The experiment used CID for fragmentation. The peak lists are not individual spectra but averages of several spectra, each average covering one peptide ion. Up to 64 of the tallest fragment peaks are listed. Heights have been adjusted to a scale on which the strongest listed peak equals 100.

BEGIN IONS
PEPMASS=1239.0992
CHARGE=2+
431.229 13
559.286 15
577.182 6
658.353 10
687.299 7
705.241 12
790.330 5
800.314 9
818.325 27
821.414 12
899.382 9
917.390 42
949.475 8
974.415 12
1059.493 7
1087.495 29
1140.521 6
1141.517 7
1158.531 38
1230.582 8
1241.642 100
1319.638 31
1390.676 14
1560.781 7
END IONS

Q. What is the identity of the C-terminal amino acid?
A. Arginine, i.e. R.

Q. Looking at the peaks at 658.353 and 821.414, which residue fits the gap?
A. Gap: 163.061 | Match: tyrosine (Y) | Residue mass: 163.063

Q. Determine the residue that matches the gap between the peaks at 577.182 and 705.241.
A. The step is 128.059; glutamine (Q) has residue mass 128.059 and matches it.

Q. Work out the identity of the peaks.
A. 431.229 [y4], 559.286 [y5], 658.353 [y6], 821.414 [y7], 949.475 [y8], 1319.638 [y11], 1390.676 [y12], 1560.781 [y14], 577.182 [b5], 705.241 [b6], 818.325 [b7], 917.390 [b8], 974.415 [b9], 1087.495 [b10], 1158.531 [b11], 800.314 [b7-H2O], 899.382 [b8-H2O], 1140.521 [b11-H2O], 1141.517 [b11-NH3], 790.330 [a7], 1059.493 [a10], 1230.582 [p-NH3^2]

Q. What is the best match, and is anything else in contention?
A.
1) TEC(cam)ADQLVGLAPC(cam)LQYVQGQAR (very high, 99%)

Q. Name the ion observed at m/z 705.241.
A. At m/z 705.241: b6, corresponding to the first 6 residues (TECADQ), charge 1+.

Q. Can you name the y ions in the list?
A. y4, y5, y6, y7, y8, y11, y12 and y14.